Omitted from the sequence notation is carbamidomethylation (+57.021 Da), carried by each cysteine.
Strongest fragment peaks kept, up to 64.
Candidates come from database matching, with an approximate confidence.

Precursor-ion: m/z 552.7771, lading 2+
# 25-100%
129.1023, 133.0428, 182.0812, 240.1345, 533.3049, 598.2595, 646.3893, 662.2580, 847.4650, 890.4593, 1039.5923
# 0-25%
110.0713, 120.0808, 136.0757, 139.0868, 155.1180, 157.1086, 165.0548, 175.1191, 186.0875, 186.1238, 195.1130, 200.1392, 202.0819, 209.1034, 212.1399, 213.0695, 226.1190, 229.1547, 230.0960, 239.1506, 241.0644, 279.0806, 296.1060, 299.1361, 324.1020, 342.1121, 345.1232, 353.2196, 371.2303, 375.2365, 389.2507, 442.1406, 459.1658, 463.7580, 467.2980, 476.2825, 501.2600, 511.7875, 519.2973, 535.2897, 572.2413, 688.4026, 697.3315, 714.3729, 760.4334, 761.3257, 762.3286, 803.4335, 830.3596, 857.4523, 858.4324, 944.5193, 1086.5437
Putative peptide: CPSNLGTTVR - firm, 99%
Mods: only the fixed ones; Calculated monoisotopic mass: 1103.5393 Da; Mass error: +0.3 ppm; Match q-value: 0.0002; Species: Caenorhabditis elegans; Observed mass: 1103.540 Da; Order not fixed by the main ion series: T8-V9
Matched peaks: a1 (133.0428), y1-H2O (157.1086), y1 (175.1191), a2 (230.0960), int. PSN (299.1361), b3 (345.1232), y3 (375.2365), b4-NH3 (442.1406), b4 (459.1658), y9-H2O^2 (463.7580), y4 (476.2825), y5 (533.3049), y6 (646.3893), y7 (760.4334), y8 (847.4650), y9 (944.5193)

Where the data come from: Sample species: Caenorhabditis elegans. Recorded for this sample: strain: syp-4::ha(ie29); gfp::cosa-1(meIs8); genotype: HA-tagged SYP-4, GFP-tagged COSA-1; material: meiotic nuclei from germline; time: young adult (48 hours after L1); medium: peptone-enriched nematode growth medium with E. coli OP50; treatment: bait: anti-HA antibody (SYP-4::HA); extract: anti-HA immunoprecipitation, in-gel digestion. Protease for the digest: chymotrypsin.